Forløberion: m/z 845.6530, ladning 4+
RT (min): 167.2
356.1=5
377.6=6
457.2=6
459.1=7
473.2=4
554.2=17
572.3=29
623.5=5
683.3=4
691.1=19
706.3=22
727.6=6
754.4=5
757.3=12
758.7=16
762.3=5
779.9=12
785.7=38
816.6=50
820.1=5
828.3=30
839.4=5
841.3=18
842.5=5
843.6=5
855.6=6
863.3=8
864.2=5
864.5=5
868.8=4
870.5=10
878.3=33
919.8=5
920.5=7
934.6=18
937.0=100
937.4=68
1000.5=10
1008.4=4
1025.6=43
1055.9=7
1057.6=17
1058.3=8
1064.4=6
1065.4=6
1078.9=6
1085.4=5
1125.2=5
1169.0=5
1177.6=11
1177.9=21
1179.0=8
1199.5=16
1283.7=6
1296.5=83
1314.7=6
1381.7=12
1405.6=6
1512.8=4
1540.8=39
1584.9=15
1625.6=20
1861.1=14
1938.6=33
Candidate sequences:
#1 IPFDVPFPLPEEMLVDEN(+0.98)GKELDAEAQHAK (0.90)
Chemical formula: C152H231N35O50S | Calculated monoisotopic mass: 3378.6330 Da | Precursor error: -14.8 ppm | Explained intensity: 60% | Order taken from the database: I1-P2, F3-D4, P6-F7, P8-L9, P10-E11, G19-E21, L22-D23, A26-K30
Annotated peaks:
b4	473.2
y5	554.2
b5	572.3
y17+++	623.5
y6	683.3
y13++	706.3
y7	754.4
y21+++	785.7
b7	816.6
y15++	828.3
p-H2O++++	841.3
y23+++	855.6
b15++	863.3
y16++	878.3
b16++	920.5
y17++	934.6
y25+++	937.0
y28+++	1057.6
y19++	1064.4
y21++	1177.9
b21++	1199.5
y12	1296.5
b12	1381.7
b13	1512.8
y14	1540.8
b14	1625.6

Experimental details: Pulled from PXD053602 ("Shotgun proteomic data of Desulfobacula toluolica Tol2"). Sampled organism(s): Desulfobacula toluolica Tol2. Sample details: strain: Tol2; material: cells. Proteins were subjected to digestion with trypsin. Spectra from Bruker Daltonics amaZon series. Low-resolution MS/MS; allow 0.5 m/z on fragment masses.